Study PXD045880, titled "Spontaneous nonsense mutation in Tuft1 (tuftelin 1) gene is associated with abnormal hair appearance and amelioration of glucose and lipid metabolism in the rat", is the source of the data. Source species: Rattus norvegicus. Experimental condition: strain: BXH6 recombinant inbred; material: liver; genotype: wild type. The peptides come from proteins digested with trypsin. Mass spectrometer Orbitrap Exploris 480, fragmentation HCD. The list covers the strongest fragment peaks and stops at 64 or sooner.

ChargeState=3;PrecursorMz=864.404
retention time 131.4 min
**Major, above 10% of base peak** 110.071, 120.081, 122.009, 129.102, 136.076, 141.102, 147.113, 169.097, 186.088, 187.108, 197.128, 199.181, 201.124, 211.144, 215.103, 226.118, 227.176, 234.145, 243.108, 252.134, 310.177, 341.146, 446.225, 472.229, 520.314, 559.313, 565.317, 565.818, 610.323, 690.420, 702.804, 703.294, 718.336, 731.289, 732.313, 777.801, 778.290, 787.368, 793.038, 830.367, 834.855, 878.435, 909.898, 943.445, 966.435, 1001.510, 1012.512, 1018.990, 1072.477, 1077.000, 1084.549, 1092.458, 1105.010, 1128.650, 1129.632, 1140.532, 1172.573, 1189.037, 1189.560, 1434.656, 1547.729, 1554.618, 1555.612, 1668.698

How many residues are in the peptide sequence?
Length: 25 residues.

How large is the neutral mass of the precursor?
(m/z − 1.00728) × 3 = 2590.190 Da.

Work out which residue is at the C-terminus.
K = lysine.

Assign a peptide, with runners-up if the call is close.
1) DVPAGDGFDAVIC[Methylthio]LGNSFAHLPDSK	0.99

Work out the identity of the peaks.
Imm-H (110.071), Imm-F (120.081), y1-H2O (129.102), y1 (147.113), a2 (187.108), b2 (215.103), internal PAG (226.118), y2 (234.145), internal PAGD (341.146), y4 (446.225), y5 (559.313), y23 3+ (793.038), y9 (1001.510), y19 2+ (1018.990), y21 2+ (1105.010), y22 2+ (1140.532), y11 (1172.573), y13 (1434.656), y14 (1547.729)